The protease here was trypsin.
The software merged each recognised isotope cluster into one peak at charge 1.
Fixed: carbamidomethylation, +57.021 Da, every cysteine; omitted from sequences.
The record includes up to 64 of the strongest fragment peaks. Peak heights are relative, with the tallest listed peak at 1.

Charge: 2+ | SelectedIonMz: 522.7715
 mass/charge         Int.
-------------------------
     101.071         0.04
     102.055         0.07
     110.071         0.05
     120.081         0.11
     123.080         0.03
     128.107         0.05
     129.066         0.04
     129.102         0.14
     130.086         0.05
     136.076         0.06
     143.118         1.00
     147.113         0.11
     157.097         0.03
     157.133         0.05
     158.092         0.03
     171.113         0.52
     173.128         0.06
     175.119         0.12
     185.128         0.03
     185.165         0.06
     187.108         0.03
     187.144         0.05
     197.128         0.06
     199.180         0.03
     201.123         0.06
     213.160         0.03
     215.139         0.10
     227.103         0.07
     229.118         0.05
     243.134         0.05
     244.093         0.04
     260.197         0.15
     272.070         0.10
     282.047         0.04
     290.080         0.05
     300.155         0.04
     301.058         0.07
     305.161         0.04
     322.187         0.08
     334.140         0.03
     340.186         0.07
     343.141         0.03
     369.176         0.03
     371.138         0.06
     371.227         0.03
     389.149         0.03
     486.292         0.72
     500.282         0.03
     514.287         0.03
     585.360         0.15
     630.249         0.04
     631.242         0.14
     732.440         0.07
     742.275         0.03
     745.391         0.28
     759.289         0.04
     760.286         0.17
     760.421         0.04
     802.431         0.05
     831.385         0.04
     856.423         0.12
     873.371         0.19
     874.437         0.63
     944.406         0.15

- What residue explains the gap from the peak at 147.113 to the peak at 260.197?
  With a residue mass of 113.084, leucine or isoleucine (L/I) matches the gap of 113.084.

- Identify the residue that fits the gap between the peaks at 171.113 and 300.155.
  Peak-to-peak difference 129.042; matches glutamate (E), residue mass 129.043.

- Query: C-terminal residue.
  Lysine, i.e. K.

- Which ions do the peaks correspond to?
  y1 +K = 147.113 | y2 +L = 260.197 | y4 +PE = 486.292 | y5 +V = 585.360 | y6 +C = 745.391 | y7 +E = 874.437 | b2 +AV = 171.113 | b3 +E = 300.155 | y1-H2O = 129.102 | y1-NH3 = 130.086 | y3-H2O = 371.227 | y7-H2O = 856.423 | a2 = 143.118 | internal VP = 197.128 | internal VE-CO = 201.123 | internal EL-CO = 215.139 | internal PE = 227.103 | internal VE = 229.118 | internal EL = 243.134 | internal EC-H2O = 272.070 | internal EC = 290.080 | internal PEL = 340.186 | internal VEC-H2O = 371.138 | internal VEC = 389.149 | immonium E = 102.055

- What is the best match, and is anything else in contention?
  - AVECVPELK 99%

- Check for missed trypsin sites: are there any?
  None were missed.

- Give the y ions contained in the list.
  y1, y2, y4, y5, y6 and y7.